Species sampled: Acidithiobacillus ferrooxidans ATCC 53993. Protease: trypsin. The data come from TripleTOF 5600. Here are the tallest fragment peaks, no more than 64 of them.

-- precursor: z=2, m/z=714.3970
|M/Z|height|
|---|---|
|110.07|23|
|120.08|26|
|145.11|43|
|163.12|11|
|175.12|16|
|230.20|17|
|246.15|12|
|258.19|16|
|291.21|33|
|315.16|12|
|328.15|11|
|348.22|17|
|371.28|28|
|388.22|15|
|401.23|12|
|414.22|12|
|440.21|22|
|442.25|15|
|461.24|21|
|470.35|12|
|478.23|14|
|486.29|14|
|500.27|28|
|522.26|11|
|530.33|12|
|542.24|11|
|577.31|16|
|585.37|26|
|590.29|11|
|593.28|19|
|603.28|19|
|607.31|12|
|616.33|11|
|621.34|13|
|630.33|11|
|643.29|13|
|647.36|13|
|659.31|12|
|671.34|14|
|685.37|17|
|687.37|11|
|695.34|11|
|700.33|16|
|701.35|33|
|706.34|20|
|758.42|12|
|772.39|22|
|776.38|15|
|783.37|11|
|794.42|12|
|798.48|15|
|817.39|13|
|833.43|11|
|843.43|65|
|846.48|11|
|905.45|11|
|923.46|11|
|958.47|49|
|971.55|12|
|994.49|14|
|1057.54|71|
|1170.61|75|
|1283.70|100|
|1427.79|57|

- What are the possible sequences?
  1. (itraq4)-ILVDASSFLYR [99%]

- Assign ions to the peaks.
  120.08 = immonium F, 145.11 = intact tag, 175.12 = y1, 230.20 = a1, 258.19 = b1, 371.28 = b2, 470.35 = b3, 585.37 = b4, 685.37 = y5, 772.39 = y6, 843.43 = y7, 958.47 = y8, 1057.54 = y9, 1170.61 = y10